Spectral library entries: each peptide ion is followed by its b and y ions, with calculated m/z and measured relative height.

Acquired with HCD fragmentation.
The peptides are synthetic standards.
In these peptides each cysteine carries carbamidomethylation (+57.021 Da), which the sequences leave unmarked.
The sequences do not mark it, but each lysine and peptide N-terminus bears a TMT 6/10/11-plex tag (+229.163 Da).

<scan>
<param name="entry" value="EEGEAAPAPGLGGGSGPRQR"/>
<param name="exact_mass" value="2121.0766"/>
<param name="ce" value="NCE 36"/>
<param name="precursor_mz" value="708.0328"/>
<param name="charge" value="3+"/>
<mz_array>175.12 278.67 303.18 307.18 350.70 359.21 379.21 407.72 436.23 488.26 492.77 521.28 545.28 556.33 569.81 605.33 613.35 653.85 674.32 689.37 700.38 724.89 745.36 757.41 789.41 814.43 816.39 817.92 871.45 882.44 910.46 913.45 974.49 984.48 1041.55 1138.61 1209.64 1251.64 1306.70 1308.66</mz_array>
<intensity_array>16 2 4 3 1 11 1 3 5 12 5 1 5 1 61 3 2 33 32 9 1 17 53 2 5 4 100 19 15 18 6 8 12 74 6 23 4 1 6 1</intensity_array>
<assignment>"y1" "y4++" "y2" "y5++" "y6++" "b1" "y7++" "y8++" "y9++" "b2" "y10++" "y11++" "b3" "y4" "y12++" "y13++" "y5" "y14++" "b4" "y15++" "y6" "y16++" "b5" "y7" "y17++" "y8" "b6" "y18++" "y9" "y19++" "b18++" "b7" "b19++" "b8" "y11" "y12" "y13" "b11" "y14" "b12"</assignment>
</scan>

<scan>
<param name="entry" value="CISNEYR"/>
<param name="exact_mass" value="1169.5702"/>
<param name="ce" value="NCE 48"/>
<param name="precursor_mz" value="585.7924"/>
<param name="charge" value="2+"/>
<mz_array>175.12 338.18 390.20 467.22 503.28 581.27 590.32 668.30 704.36 781.38 833.40</mz_array>
<intensity_array>96 95 100 6 33 5 31 9 36 7 10</intensity_array>
<assignment>"y1" "y2" "b1" "y3" "b2" "y4" "b3" "y5" "b4" "y6" "b5"</assignment>
</scan>

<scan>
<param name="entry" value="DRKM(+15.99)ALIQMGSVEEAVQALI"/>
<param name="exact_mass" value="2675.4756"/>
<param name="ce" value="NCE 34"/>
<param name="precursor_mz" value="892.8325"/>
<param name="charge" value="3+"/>
<mz_array>132.10 245.19 316.22 345.20 444.28 595.36 614.39 651.90 715.93 781.45 809.96 853.48 903.01 967.53 1032.06 1058.57 1067.57 1117.11 1181.14 1216.66</mz_array>
<intensity_array>6 17 2 16 3 6 2 8 12 14 14 44 33 42 89 9 100 37 11 5</intensity_array>
<assignment>"y1" "y2" "y3" "b1" "y4" "b6++" "y6" "b7++" "b8++" "b9++" "b10++" "b11++" "b12++" "b13++" "b14++" "y10" "b15++" "b16++" "b17++" "b18++"</assignment>
</scan>

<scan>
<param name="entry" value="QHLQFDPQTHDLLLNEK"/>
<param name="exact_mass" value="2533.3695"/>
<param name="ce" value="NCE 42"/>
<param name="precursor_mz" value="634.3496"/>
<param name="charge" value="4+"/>
<mz_array>120.08 248.15 304.69 358.23 368.72 376.28 442.25 487.92 495.29 499.77 505.32 526.26 548.29 563.96 608.37 612.32 619.36 662.85 732.45 736.43 768.93 788.89 845.53 883.50 958.61 998.53 1073.64</mz_array>
<intensity_array>8 29 15 47 45 41 6 2 100 42 23 24 4 1 27 6 41 3 24 7 2 6 8 3 4 16 4</intensity_array>
<assignment>"immonium F" "b2++" "b3++" "b1" "b4++" "y1" "b5++" "b10+++" "b2" "b6++" "y2" "b11+++" "b7++" "b12+++" "b3" "b8++" "y3" "b9++" "y4" "b4" "y11++" "b11++" "y5" "b5" "y6" "b6" "y7"</assignment>
</scan>

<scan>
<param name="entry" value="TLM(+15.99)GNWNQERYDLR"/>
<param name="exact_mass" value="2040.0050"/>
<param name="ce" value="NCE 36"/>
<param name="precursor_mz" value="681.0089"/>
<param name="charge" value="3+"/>
<mz_array>175.12 288.20 331.22 361.70 403.23 444.30 566.29 591.34 725.84 762.40 877.41</mz_array>
<intensity_array>15 100 6 2 1 5 2 1 2 3 12</intensity_array>
<assignment>"y1" "y2" "b1" "y5++" "y3" "b2" "y4" "b3" "y11++" "b5" "b12++"</assignment>
</scan>

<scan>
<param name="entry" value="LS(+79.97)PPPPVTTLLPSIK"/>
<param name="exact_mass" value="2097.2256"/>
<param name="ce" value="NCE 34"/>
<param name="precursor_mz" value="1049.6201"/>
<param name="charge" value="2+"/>
<mz_array>343.25 376.28 489.36 510.25 576.39 673.44 697.94 746.47 786.53 795.00 899.61 997.53 1101.71 1200.78 1297.83 1394.88 1425.80 1491.93 1588.99</mz_array>
<intensity_array>19 32 10 29 2 100 17 19 19 31 8 3 9 1 6 18 3 19 39</intensity_array>
<assignment>"b1" "y1" "y2" "b2" "y3" "y4" "y11++" "y12++" "y5" "y13++" "y6" "b7" "y8" "y9" "y10" "y11" "b11" "y12" "y13"</assignment>
</scan>

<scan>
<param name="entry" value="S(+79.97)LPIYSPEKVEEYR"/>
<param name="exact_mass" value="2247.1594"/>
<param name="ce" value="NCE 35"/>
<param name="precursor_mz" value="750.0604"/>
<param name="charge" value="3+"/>
<mz_array>175.12 338.18 397.17 467.22 510.25 526.80 596.27 639.85 683.36 695.34 720.39 764.90 777.42 821.44 826.96 869.96 883.45 926.51 956.00 1278.69 1365.72 1528.78</mz_array>
<intensity_array>49 100 47 19 9 29 8 39 24 8 22 29 6 9 6 94 5 27 13 17 8 8</intensity_array>
<assignment>"y1" "y2" "b1" "y3" "b2" "y6++" "y4" "y8++" "y9++" "y5" "b4" "y10++" "b9++" "y11++" "b10++" "y12++" "b5" "y13++" "b12++" "y8" "y9" "y10"</assignment>
</scan>